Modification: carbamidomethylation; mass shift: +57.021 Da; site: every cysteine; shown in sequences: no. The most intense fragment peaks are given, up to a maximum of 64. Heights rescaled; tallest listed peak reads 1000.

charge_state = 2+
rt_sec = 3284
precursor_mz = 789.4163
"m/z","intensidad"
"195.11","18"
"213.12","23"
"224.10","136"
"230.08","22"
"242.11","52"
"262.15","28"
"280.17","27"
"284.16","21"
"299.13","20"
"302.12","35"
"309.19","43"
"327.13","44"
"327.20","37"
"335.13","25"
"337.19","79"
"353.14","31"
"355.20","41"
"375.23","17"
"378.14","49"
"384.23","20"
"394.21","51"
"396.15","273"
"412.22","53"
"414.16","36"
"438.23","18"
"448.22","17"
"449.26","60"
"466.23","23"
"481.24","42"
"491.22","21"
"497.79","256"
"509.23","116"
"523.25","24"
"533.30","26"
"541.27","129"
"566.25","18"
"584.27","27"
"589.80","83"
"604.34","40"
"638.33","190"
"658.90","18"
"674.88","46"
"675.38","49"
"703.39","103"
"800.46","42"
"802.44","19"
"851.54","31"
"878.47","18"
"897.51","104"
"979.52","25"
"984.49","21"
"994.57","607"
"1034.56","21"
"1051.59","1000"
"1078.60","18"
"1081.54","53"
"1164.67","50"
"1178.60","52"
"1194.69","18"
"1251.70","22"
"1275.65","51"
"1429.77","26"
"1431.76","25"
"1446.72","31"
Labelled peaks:
262.15 y2 +SR
375.23 y3 +L
533.30 y5 +SA
604.34 y6 +A
800.46 y8 +PV
897.51 y9 +P
449.26 y9^2
994.57 y10 +P
497.79 y10^2
1051.59 y11 +G
1164.67 y12 +L
1251.70 y13 +S
674.88 y14^2 +P
703.39 y15^2 +G
230.08 b2 +[+43.0058]-EG
327.13 b3 +P
414.16 b4 +S
584.27 b6 +LG
1034.56 y11-17
396.15 b4-18
509.23 b5-18
566.25 b6-18
299.13 a3
195.11 internal-PP
224.10 internal-GPS-18
242.11 internal-GPS
355.20 internal-GPSL
675.38 y14^2 13C
Assignment: [+43.0058]-EGPSLGPPPVASALSR
How sure: secure
Modifications: carbamylation on the N-terminus
Error: -1.8 ppm
Explained intensity: 69%
Protein match: E3 ubiquitin-protein ligase BRE1B (RNF40, O75150)
Position in protein: 618-633
Protein's organism: Homo sapiens
Order not shown by the fragments: P9-V10, S12-A13, S15-R16

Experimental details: This one is from Homo sapiens. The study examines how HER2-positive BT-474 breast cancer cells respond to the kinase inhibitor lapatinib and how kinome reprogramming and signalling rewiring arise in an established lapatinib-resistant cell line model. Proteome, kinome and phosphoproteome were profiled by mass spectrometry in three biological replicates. Sample details: strain: BT-474; material: cultured breast cancer cells; extract: full proteome, hydrophilic strong anion exchange fractionation; fraction: 4. The sample was digested using trypsin. Dissociation method: HCD.